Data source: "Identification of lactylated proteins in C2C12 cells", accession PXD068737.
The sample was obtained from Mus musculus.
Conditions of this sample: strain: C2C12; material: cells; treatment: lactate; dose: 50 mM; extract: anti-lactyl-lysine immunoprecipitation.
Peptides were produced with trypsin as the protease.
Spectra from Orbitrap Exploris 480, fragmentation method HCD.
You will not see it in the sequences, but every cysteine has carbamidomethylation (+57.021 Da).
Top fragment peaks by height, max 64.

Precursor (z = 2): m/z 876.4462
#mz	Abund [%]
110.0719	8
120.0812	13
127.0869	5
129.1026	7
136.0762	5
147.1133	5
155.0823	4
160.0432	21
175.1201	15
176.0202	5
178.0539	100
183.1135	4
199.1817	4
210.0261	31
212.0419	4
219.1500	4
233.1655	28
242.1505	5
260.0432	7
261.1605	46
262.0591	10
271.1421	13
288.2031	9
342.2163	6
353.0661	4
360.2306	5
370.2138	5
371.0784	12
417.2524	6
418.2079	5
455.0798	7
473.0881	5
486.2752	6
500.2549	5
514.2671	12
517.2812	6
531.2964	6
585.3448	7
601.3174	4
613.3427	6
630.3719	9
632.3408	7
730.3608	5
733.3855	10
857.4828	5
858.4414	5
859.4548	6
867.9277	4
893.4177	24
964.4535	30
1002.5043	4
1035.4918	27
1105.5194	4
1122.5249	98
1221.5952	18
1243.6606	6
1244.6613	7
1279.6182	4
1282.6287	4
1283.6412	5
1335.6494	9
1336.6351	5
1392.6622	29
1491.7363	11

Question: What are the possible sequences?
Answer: IFVGNVSAACTSQELR
Posterior probability: 0.99
Close rivals: none found

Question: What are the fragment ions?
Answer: 175.1201 is y1 +R, 288.2031 is y2 +L, 632.3408 is y5 +SQE, 733.3855 is y6 +T, 893.4177 is y7 +C, 964.4535 is y8 +A, 1035.4918 is y9 +A, 1122.5249 is y10 +S, 1221.5952 is y11 +V, 1392.6622 is y13 +GN, 1491.7363 is y14 +V, 261.1605 is b2 +IF, 360.2306 is b3 +V, 417.2524 is b4 +G, 531.2964 is b5 +N, 630.3719 is b6 +V, 1335.6494 is b13, 342.2163 is b3-H2O, 514.2671 is b5-NH3, 613.3427 is b6-NH3, 233.1655 is a2, 867.9277 is parent-NH3++, 271.1421 is int. VGN, 418.2079 is int. FVGN, 120.0812 is imm(F)

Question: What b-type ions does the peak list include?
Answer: b2, b3, b4, b5, b6 and b13.

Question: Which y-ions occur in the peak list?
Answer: y1, y2, y5, y6, y7, y8, y9, y10, y11, y13 and y14.